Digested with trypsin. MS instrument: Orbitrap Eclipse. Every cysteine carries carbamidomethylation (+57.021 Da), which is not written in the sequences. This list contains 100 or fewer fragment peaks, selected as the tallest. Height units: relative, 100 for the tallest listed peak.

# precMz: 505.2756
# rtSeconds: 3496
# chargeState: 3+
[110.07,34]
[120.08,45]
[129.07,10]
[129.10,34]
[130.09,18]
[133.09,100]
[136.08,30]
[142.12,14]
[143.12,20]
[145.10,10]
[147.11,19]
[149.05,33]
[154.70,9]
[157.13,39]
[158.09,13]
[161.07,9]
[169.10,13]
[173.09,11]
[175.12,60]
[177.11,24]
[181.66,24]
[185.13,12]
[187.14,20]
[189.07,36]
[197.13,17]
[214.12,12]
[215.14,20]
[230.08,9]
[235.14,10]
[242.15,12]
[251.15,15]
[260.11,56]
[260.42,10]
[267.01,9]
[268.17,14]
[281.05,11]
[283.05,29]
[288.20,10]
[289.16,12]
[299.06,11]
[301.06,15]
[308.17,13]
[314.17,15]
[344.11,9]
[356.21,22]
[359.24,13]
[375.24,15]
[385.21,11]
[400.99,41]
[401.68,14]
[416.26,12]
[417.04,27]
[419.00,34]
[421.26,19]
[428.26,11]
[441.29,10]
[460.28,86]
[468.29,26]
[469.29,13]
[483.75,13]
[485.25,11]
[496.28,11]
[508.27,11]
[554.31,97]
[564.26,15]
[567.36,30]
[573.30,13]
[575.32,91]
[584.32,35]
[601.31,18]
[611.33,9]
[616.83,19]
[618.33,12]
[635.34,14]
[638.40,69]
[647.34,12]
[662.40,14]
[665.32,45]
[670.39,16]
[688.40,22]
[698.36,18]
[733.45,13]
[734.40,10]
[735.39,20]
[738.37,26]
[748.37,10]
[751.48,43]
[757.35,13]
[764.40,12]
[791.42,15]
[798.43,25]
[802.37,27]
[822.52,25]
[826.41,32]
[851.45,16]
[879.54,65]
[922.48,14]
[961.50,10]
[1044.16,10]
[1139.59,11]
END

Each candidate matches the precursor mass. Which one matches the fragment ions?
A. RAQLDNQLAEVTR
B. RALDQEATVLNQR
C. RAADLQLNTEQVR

RAQLDNQLAEVTR, labeled A. How many b and y ions does each candidate match? 11 for A, 2 for B and 1 for C.

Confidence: confident
Matched peaks:
575.32: y5+
175.12: y1+
584.32: b5+
826.41: b7+
798.43: a7+
356.21: b3+
688.40: y6+
698.36: b6+
670.39: y6-H2O+
375.24: y3+
922.48: b8-NH3+
469.29: b4+
158.09: y1-NH3+
1139.59: b10+
235.14: b4++
441.29: a4+